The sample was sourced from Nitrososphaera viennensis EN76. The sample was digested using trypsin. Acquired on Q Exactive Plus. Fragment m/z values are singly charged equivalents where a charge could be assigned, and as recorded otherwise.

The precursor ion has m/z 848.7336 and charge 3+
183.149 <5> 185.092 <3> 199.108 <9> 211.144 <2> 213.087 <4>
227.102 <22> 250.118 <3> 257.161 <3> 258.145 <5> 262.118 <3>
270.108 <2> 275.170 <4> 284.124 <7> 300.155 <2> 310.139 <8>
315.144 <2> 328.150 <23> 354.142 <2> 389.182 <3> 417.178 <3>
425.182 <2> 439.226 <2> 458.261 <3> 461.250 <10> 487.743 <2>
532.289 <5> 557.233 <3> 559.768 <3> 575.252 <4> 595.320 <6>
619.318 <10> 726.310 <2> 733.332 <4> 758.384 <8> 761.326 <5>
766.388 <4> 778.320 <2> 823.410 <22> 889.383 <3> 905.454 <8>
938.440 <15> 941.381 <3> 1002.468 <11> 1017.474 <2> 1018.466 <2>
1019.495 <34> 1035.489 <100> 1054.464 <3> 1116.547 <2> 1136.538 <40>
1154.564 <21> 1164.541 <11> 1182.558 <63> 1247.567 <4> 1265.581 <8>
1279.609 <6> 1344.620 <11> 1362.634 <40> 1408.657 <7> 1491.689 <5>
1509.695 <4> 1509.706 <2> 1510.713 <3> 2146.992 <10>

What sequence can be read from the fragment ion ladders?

Given a precursor m/z of 848.7336 and a charge of 3+, the neutral mass equals 2543.179 Da.

Here is the y series, read from the C-terminus and starting from water plus a proton (19.018):
y2 275.170: +256.152 = a gap that fits K + Q (order open)
y3 461.250: +186.080 = W
y4 532.289: +71.039 = A
y5 619.318: +87.029 = S
y6 766.388: +147.070 = F
y7 823.410: +57.022 = G
y8 938.440: +115.030 = D
y9 1035.489: +97.049 = P
y10 1136.538: +101.049 = T
y11 1265.581: +129.043 = E
y12 1362.634: +97.053 = P
Delta mass, final y ion to intact peptide (MH+): 1181.55 = an unread stretch

Here is the b series, read from the N-terminus and starting from a proton (1.007):
b 458.261: +457.254 = an unread stretch
b 595.320: +137.059 = H
b 758.384: +163.064 = Y
b 905.454: +147.070 = F
b 1019.495: +114.041 = N
b 1182.558: +163.063 = Y
b 1279.609: +97.051 = P
b 1408.657: +129.048 = E
b 1509.706: +101.049 = T

Partial sequence: <gap 457.254>HYFNYPETPDGFSAW<gap 256.152>.

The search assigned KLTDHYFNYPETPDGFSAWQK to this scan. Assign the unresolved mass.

457.254 Da is KLTD, whose residues add up to 457.254.
256.152 Da is QK, whose residues add up to 256.154.
Its calculated mass is 2543.176 Da, and the precursor gives 2543.179.

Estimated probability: 0.99
Peak identities: 275.170 y2+ +QK; 461.250 y3+ +W; 532.289 y4+ +A; 619.318 y5+ +S; 766.388 y6+ +F; 823.410 y7+ +G; 938.440 y8+ +D; 1035.489 y9+ +P; 1136.538 y10+ +T; 1265.581 y11+ +E; 1362.634 y12+ +P; 458.261 b4+; 595.320 b5+ +H; 758.384 b6+ +Y; 905.454 b7+ +F; 1019.495 b8+ +N; 1182.558 b9+ +Y; 1279.609 b10+ +P; 1408.657 b11+ +E; 1509.706 b12+ +T; 257.161 y2-H2O+; 258.145 y2-NH3+; 1017.474 y9-H2O+; 1018.466 y9-NH3+; 559.768 y10-H2O++; 1247.567 y11-H2O+; 1344.620 y12-H2O+; 1002.468 b8-NH3+; 1164.541 b9-H2O+; 1491.689 b12-H2O+; 1154.564 a9+; 185.092 internal PD-CO; 199.108 internal TP; 213.087 internal PD; 227.102 internal PE; 262.118 internal FN; 270.108 internal PDG; 310.139 internal PET-H2O; 315.144 internal WQ; 328.150 internal PET; 354.142 internal TDH; 417.178 internal PDGF; 425.182 internal YFN; 1510.713 b12+ iso1